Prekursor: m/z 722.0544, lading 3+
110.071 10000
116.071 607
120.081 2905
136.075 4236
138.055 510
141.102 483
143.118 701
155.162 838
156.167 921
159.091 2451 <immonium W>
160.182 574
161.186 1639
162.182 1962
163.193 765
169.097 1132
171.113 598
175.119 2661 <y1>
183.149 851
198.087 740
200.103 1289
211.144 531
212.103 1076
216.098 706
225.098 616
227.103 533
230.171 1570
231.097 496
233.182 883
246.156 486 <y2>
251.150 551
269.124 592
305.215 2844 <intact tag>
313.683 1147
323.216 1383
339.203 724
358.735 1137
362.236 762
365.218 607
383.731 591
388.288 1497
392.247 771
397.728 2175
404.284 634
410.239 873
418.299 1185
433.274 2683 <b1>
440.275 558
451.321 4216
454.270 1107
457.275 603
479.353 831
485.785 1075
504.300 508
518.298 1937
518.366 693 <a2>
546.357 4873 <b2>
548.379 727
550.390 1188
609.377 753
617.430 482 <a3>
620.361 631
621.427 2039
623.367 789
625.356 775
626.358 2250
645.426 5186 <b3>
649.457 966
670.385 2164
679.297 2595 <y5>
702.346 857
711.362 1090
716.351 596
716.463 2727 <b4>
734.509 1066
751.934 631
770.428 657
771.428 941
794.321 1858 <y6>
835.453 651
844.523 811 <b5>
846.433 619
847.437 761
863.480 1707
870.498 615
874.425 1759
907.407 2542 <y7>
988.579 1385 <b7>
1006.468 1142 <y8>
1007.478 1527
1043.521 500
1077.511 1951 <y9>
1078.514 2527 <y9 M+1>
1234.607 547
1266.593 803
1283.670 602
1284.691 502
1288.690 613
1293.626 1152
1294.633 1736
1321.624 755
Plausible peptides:
* [+304.2071]-QLVAQSGVAVIDC[+57.0215]SWAR	99%
Calculated monoisotopic mass: 2163.1431 Da
Mass error: -0.8 ppm
Matched intensity: 29%
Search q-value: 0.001
Organism: Homo sapiens

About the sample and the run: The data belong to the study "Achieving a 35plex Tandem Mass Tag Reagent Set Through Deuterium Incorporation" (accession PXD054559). Taxon: Homo sapiens. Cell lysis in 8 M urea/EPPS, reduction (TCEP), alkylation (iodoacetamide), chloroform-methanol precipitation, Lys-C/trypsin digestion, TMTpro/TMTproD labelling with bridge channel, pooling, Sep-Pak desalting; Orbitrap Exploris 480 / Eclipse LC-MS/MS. Proteins were proteolysed with trypsin. Tandem mass spectra were obtained by HCD.